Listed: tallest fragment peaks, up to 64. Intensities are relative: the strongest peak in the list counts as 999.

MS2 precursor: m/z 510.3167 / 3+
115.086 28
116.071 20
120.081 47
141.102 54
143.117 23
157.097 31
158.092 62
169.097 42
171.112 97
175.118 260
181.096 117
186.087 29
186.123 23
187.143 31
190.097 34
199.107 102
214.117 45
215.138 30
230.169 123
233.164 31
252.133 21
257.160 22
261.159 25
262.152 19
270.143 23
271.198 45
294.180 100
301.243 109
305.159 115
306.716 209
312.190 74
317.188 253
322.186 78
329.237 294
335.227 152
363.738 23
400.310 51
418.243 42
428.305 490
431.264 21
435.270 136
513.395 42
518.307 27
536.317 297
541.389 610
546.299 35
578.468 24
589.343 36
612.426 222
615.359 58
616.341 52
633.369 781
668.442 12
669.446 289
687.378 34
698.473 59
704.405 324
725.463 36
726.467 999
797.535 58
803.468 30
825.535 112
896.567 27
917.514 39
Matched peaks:
ion	m/z
y1 +R	175.118
y2 +F	322.186
y3 +L	435.270
y4 +T	536.317
y5 +P	633.369
y5²⁺	317.188
y6 +A	704.405
y7 +V	803.468
y9 +GG	917.514
b1 +[TMT6plex]-V	329.237
b2 +V	428.305
b3 +L	541.389
b4 +A	612.426
b5 +G	669.446
b6 +G	726.467
b7 +V	825.535
b8 +A	896.567
y1-NH3	158.092
y2-NH3	305.159
y3-NH3	418.243
y4-H2O	518.307
y5-H2O	615.359
y5-NH3	616.341
y6-NH3	687.378
a1	301.243
a2	400.310
a3	513.395
a6	698.473
a7	797.535
int AP-CO	141.102
int VA-CO	143.117
int GV	157.097
int AP	169.097
int VA	171.112
int PT-H2O	181.096
int AGG	186.087
int TL-CO	187.143
int PT	199.107
int GGV	214.117
int TL	215.138
int LF-CO	233.164
int APT-H2O	252.133
int LF	261.159
int APT	270.143
int PTL-H2O	294.180
int PTL	312.190
Imm-F	120.081
cleaved tag	230.169
Peptide call: [TMT6plex]-VVLAGGVAPTLFR - 99%
Mods: a TMT 6/10/11-plex tag on the N-terminus | Molecular formula: C69[13C]4H122N17[15N]O17 | Theoretical neutral mass: 1527.9340 Da | Precursor mass error: -3.7 ppm | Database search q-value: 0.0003 | Taxon: Mus musculus | Neutral mass: 1527.928 Da | Order not fixed by the main ion series: none

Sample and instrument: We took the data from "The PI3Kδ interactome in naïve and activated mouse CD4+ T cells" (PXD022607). Species: Mus musculus. Sample conditions: material: CD4+ T cell blasts; extract: streptavidin affinity purification; mixed: p110δ-AviTag vs control pull-down, unstimulated vs TCR-stimulated. Proteins were proteolysed with trypsin. The fragmentation method was HCD, and the measurements were made on Q Exactive Plus.